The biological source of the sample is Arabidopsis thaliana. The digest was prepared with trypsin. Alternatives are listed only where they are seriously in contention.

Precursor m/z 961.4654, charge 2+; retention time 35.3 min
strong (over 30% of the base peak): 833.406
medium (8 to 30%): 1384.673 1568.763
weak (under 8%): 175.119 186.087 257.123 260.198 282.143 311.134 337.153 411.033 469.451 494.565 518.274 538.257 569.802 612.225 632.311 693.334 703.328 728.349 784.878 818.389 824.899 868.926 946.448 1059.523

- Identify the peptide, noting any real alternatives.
  ANAPPSPNNIQWNQSQR, 99%

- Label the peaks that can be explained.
  m/z 833.406: y14^2
m/z 1568.763: y13
m/z 1384.673: y11
m/z 946.448: y7
m/z 818.389: y6
m/z 868.926: y15^2
m/z 824.899: y14-NH3^2
m/z 632.311: y5
m/z 784.878: y13^2
m/z 282.143: int. PPS
m/z 186.087: b2
m/z 257.123: b3
m/z 518.274: y4
m/z 1059.523: y8
m/z 175.119: y1
m/z 538.257: b6
m/z 337.153: b4-NH3

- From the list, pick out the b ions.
  b2, b3 and b6.

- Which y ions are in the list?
  y1, y4, y5, y6, y7, y8, y11, y13, y14 and y15.

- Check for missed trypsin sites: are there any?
  No.